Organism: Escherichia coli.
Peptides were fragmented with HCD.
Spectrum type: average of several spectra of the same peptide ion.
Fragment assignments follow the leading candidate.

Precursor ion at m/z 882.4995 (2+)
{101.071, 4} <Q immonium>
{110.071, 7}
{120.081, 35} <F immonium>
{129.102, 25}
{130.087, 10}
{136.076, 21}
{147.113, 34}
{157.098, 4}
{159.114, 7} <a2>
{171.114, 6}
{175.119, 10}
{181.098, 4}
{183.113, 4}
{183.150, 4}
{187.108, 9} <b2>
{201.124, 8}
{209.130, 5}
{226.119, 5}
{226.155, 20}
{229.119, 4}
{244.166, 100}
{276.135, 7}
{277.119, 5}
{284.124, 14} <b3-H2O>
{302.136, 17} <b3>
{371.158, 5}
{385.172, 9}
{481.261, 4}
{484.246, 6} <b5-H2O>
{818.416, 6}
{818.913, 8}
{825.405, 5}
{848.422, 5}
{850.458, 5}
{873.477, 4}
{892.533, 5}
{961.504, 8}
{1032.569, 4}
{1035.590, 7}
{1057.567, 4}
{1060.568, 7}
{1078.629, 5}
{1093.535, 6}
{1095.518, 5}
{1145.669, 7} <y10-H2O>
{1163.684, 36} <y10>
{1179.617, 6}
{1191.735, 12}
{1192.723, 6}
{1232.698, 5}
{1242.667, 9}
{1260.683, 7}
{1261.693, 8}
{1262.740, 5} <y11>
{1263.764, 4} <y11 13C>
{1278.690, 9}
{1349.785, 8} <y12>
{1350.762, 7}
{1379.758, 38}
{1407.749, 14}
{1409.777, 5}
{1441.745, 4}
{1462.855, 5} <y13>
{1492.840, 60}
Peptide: VSDLSVPQLVLSFIPK and a sodium ion in place of a proton (+21.982 Da), position not fixed by the fragments
Probability correct: 90%
Source protein: L-cystine transporter TcyP (tcyP, P77529)
Location: 158-173